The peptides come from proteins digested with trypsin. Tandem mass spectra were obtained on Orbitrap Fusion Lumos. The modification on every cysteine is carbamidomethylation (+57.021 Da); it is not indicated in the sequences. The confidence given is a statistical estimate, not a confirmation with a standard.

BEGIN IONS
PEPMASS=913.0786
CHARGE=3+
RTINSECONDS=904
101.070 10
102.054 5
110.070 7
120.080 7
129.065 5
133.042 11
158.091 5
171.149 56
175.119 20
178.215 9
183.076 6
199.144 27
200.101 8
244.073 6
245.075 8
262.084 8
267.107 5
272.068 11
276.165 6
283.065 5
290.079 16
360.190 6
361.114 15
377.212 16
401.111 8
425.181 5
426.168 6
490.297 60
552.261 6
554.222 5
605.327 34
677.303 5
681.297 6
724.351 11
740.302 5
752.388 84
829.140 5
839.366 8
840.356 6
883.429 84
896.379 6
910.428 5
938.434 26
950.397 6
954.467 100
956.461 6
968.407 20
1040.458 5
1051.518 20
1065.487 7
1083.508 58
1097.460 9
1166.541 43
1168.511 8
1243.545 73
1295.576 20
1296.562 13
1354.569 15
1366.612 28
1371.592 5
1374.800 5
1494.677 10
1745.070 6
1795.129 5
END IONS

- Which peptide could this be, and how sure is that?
  #1 VVESAEHWLDEAQCEAMFDLTTR (0.99)

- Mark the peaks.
  y1 at 175.12, y2 at 276.17, y3 at 377.21, y4 at 490.30, y5 at 605.33, y6 at 752.39, y7 at 883.43, y8 at 954.47, y9 at 1083.51, y10 at 1243.55, y11 at 1371.59, b2 at 199.14, b8 at 938.43, b9 at 1051.52, b10 at 1166.54, b11 at 1295.58, b12 at 1366.61, b13 at 1494.68, y1-NH3 at 158.09, y3-NH3 at 360.19, y9-H2O at 1065.49, y11-NH3 at 1354.57, y11-H2O++ at 677.30, a2 at 171.15, int AQ at 200.10, int DE at 245.08, int CE-CO at 262.08, int EH at 267.11, int CE-H2O at 272.07, int CE at 290.08, int CEA at 361.11, Imm-Q at 101.07, Imm-E at 102.05, Imm-H at 110.07, Imm-F at 120.08, Imm-C(cam) at 133.04